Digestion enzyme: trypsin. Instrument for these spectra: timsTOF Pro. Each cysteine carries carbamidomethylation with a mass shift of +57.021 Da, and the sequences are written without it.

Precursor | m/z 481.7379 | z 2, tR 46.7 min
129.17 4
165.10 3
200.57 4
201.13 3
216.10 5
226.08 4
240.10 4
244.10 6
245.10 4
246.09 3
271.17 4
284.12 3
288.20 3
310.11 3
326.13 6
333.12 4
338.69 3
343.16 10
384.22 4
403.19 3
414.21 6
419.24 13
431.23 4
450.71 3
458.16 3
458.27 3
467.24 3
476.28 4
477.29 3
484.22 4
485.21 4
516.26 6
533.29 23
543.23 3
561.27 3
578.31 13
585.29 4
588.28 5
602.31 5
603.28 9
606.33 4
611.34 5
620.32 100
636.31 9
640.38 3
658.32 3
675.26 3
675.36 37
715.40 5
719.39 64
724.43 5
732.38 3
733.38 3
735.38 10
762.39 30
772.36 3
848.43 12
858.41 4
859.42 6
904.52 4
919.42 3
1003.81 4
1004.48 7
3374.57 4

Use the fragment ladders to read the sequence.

Taking the precursor at m/z 481.7379 with its charge of 2+, we get a neutral mass of 961.461 Da.

From a start of water plus a proton (19.018), the y ions read from the C-terminal end:
y2 288.20: +269.18 = maybe L/I + R; order not shown
y3 419.24: +131.04 = M
y4 533.29: +114.05 = N
y5 620.32: +87.03 = S
y6 719.39: +99.07 = V
y7 848.43: +129.04 = E
The gap from the last y ion to the whole peptide (MH+) is 114.04, which corresponds to N

b series read N-terminus first; origin at a proton (1.007):
b? 343.16: +342.15 = a gap of unknown composition
b? 675.26: +332.10 = a gap of unknown composition
MH+ less water exceeds the last b ion by 269.20, corresponding to maybe L/I + R; order not shown

From these steps alone: NEVSNM[269.18].

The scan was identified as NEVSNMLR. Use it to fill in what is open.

The gap of 269.18 is LR, calculated 269.185.
Calculated mass 961.465 Da; observed 961.461 Da.

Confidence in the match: confident
Fragment matches: 216.10 a2, 226.08 b2-H2O, 288.20 y2, 326.13 b3-NH3, 343.16 b3, 419.24 y3, 516.26 y4-NH3, 533.29 y4, 602.31 y5-H2O, 603.28 y5-NH3, 620.32 y5, 675.26 b6, 719.39 y6, 848.43 y7